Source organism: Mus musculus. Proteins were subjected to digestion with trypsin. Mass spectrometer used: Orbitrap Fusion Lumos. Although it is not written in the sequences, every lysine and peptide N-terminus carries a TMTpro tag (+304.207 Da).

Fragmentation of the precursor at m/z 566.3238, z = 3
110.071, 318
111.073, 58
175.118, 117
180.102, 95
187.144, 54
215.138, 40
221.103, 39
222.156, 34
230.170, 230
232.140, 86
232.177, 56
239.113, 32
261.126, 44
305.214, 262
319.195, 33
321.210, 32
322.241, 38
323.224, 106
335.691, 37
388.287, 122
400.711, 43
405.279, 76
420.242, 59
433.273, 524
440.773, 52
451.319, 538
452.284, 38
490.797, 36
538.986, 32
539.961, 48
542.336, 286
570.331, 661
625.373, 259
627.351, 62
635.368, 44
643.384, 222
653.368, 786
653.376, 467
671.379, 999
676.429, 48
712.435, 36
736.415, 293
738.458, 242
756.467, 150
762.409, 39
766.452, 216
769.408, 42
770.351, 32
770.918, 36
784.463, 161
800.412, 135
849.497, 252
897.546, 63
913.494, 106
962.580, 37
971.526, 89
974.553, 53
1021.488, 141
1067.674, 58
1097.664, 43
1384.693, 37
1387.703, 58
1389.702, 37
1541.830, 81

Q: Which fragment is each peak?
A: 451.319 -> y1 +K, 653.376 -> y3 +SD, 800.412 -> y4 +M[Oxidation], 400.711 -> y4^2, 913.494 -> y5 +L, 433.273 -> b1 +Q, 570.331 -> b2 +H, 671.379 -> b3 +T, 784.463 -> b4 +I, 897.546 -> b5 +L, 635.368 -> y3-18, 736.415 -> y4-64, 849.497 -> y5-64, 962.580 -> y6-64, 653.368 -> b3-18, 766.452 -> b4-18, 405.279 -> a1, 542.336 -> a2, 643.384 -> a3, 756.467 -> a4, 187.144 -> int TI-28, 215.138 -> int TI, 221.103 -> int HT-18, 239.113 -> int HT, 261.126 -> int LM[Oxidation], 110.071 -> Imm-H, 305.214 -> intact tag, 111.073 -> Imm-H M+1

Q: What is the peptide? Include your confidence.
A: QHTILM[Oxidation]SDK
Probability: 99%

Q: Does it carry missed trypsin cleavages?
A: None were missed.

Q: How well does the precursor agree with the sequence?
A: The error is +1.2 ppm, given a calculated m/z of 566.3231.